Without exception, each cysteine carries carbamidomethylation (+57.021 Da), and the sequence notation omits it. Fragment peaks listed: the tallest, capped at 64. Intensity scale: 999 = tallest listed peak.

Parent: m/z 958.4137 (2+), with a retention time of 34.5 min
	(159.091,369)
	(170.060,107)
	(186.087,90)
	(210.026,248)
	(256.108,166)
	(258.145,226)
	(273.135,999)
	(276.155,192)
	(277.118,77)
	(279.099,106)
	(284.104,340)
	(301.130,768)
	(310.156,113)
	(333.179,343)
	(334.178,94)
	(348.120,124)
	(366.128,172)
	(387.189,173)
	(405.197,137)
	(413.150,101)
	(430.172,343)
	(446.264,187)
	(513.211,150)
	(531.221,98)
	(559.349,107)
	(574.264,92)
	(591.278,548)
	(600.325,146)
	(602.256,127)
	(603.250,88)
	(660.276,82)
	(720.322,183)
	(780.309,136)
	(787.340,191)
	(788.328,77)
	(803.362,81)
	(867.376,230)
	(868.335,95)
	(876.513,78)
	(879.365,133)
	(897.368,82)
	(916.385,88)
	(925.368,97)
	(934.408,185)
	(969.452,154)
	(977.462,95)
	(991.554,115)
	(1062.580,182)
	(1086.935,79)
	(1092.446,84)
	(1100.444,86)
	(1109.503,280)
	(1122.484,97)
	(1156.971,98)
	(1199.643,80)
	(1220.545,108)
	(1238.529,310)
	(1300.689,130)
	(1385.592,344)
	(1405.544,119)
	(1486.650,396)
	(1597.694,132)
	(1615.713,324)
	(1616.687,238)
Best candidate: NWETFENQFEWEEK (99%)
Modifications: none | Intensity explained: 57% | Backbone bonds with an ion: 10 of 13 | Measured neutral mass: 1914.813 Da | Residues whose order the peaks leave open: N1-W2, N7-Q8, E13-K14
What each peak is: 159.091 is immonium W; 258.145 is y_2-H2O; 273.135 is a_2; 276.155 is y_2; 277.118 is int FE; 284.104 is b_2-NH3; 301.130 is b_2; 387.189 is y_3-H2O; 405.197 is y_3; 413.150 is b_3-NH3; 430.172 is b_3; 513.211 is b_4-H2O; 531.221 is b_4; 591.278 is y_4; 660.276 is b_5-H2O; 720.322 is y_5; 867.376 is y_6; 1109.503 is y_8; 1238.529 is y_9; 1385.592 is y_10; 1486.650 is y_11; 1597.694 is y_12-H2O; 1615.713 is y_12

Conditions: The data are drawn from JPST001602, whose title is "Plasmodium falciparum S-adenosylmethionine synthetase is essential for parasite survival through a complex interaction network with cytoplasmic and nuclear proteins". Experimental condition: organism: Plasmodium falciparum; strain: NF54; extract: streptavidin pull-down of biotinylated proteins; method: nanoLC-MS/MS Orbitrap Exploris 480 DDA positive mode. Digestion protease: trypsin. Fragmentation used: HCD.